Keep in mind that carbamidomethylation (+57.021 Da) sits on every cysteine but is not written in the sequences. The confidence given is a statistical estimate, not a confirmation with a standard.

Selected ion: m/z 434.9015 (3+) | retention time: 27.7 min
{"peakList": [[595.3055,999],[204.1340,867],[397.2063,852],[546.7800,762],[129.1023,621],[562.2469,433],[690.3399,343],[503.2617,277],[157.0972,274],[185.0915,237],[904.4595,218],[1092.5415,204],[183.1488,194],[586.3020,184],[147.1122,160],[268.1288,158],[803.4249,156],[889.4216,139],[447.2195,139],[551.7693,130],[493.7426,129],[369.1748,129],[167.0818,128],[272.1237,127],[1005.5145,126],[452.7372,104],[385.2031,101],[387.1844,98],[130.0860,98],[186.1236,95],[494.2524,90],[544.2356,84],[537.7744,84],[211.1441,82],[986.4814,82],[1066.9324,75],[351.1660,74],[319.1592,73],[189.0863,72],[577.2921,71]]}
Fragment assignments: y1 (147.1122); y2 (204.1340); y3 (319.1592); y4 (447.2195); y5 (562.2469); y6 (690.3399); y7 (803.4249); y8 (904.4595); y8 2+ (452.7372); y9 (1005.5145); y9 2+ (503.2617); y10 (1092.5415); y10 2+ (546.7800); y11 2+ (595.3055); y11 3+ (397.2063); b2 (211.1441); y1-H2O (129.1023); y1-NH3 (130.0860); y2-H2O (186.1236); y5-H2O (544.2356); y9-H2O 2+ (494.2524); y10-H2O 2+ (537.7744); y11-H2O 2+ (586.3020); a2 (183.1488); internal PS-CO (157.0972); internal PS-H2O (167.0818); internal PS (185.0915); internal ST (189.0863); internal PSTT (387.1844)
Possible sequences:
1. LPSTTLKDQDGK (high, 99%)
PTMs: none | Chemical formula: C55H95N15O21 | Precursor error: -0.0 ppm | Intensity explained: 87% | Bonds covered: 11 of 11 | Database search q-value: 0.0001 | Protein's organism: Marchantia polymorpha | Neutral mass: 1301.683 Da

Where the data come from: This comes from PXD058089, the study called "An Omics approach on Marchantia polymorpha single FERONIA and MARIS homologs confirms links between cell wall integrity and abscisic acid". Species: Marchantia polymorpha. Sample details: run type: fraction series; material: thallus with rhizoids; pooled conditions: Tak-1, Tak-2, Mpfer-1, Mpmri-1; extract: strong cation exchange fractionation; fraction: SCX fraction 7. The peptides come from proteins digested with trypsin. MS/MS on Q Exactive Plus, fragmentation by HCD.